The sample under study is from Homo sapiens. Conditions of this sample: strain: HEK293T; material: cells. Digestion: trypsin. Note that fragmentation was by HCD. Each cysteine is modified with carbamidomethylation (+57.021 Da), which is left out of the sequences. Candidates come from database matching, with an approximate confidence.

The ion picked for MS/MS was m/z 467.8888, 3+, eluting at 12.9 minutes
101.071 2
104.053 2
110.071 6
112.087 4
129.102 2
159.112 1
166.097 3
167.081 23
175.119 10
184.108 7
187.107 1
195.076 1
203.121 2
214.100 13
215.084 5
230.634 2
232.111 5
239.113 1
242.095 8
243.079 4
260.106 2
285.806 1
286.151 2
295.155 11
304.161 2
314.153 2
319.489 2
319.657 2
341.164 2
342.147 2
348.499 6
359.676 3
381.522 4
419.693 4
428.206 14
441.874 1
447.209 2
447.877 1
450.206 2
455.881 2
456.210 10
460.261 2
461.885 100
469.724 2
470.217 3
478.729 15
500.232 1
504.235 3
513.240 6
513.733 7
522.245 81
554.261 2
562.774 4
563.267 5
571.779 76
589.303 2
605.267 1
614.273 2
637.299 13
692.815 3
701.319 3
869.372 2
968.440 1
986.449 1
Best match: QMVSTHEERER [99%]
Modified residues: none
Molecular formula: C55H92N20O21S
Protein match: CWF19-like protein 2 (CWF19L2, Q2TBE0)
Species: Homo sapiens
Order not fixed by the main ion series: none
Explained peaks: 461.885 = p-H2O 3+, 522.245 = y8 2+, 571.779 = y9 2+, 478.729 = y7 2+, 428.206 = y6 2+, 637.299 = y10 2+, 295.155 = y4 2+, 175.119 = y1, 242.095 = b2-H2O, 513.733 = y8-NH3 2+, 348.499 = y8 3+, 110.071 = Imm-H, 513.240 = y8-H2O 2+, 563.267 = y9-NH3 2+, 232.111 = a2, 419.693 = y6-NH3 2+, 562.774 = y9-H2O 2+, 243.079 = b2-NH3, 381.522 = y9 3+, 112.087 = Imm-R-NH3, 359.676 = y5 2+, 701.319 = y5-NH3, 470.217 = y7-NH3 2+, 589.303 = y4, 101.071 = a1, 230.634 = y3 2+, 460.261 = y3, 286.151 = y2-H2O, 260.106 = b2, 342.147 = b3-NH3, 469.724 = y7-H2O 2+, 104.053 = Imm-M, 304.161 = y2, 341.164 = b3-H2O, 614.273 = b10 2+, 159.112 = internal VS-CO, 187.107 = internal VS, 239.113 = internal TH, 605.267 = b10-H2O 2+